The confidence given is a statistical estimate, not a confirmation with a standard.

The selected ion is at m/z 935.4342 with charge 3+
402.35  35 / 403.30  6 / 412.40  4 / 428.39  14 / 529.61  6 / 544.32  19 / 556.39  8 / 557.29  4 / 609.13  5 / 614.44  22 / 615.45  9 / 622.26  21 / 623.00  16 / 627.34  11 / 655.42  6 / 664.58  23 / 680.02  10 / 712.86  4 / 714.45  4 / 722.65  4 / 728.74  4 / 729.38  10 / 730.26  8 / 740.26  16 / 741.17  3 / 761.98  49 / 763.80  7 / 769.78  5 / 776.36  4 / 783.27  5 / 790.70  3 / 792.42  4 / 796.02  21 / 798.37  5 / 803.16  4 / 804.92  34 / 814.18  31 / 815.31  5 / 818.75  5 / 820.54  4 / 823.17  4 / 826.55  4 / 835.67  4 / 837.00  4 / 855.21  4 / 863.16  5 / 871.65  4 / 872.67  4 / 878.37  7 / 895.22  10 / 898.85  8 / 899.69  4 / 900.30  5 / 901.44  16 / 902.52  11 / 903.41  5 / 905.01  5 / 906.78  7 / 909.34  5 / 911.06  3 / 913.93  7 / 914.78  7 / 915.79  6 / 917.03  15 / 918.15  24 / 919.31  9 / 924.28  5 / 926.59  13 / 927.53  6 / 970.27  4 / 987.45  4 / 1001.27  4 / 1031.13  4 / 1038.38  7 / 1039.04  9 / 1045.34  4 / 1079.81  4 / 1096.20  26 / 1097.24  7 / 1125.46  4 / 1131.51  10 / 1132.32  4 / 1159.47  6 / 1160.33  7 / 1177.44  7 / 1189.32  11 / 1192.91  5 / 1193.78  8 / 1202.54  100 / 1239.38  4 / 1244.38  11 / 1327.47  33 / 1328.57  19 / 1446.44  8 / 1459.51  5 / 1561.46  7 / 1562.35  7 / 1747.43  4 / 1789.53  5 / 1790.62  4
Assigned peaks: 428.39: y4; 614.44: y6 +GE; 729.38: y7 +D; 901.44: y9 +GD; 622.26: y12 2+ +GER; 680.02: y13 2+ +D; 814.18: y16 2+ +PGD; 1202.54: y25 2+; 402.35: b2 +[TMT6plex]-GD; 556.39: b4 +PG; 1096.20: b21 2+; 1189.32: b23 2+ +GE; 826.55: y8-H2O; 403.30: b2 isotope; 615.45: y6 isotope; 902.52: y9 isotope
Ranked matches: {"[TMT6plex]-GDPGPSGPP[Oxidation]GIPGDDGERGDDGEVGPR": "moderate"}
Observed mass: 2803.281 Da

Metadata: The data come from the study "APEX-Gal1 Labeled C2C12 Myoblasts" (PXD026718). Organism(s): Mus musculus. Experimental condition: strain: C2C12; material: myoblast cells; treatment: APEX-galectin-1 proximity labeling; extract: streptavidin enrichment of biotinylated proteins. Protease used: trypsin. The peptide ions were fragmented by CID; the mass spectrometer was Orbitrap Fusion. Fragments were measured at unit resolution, so match them within 0.5 m/z.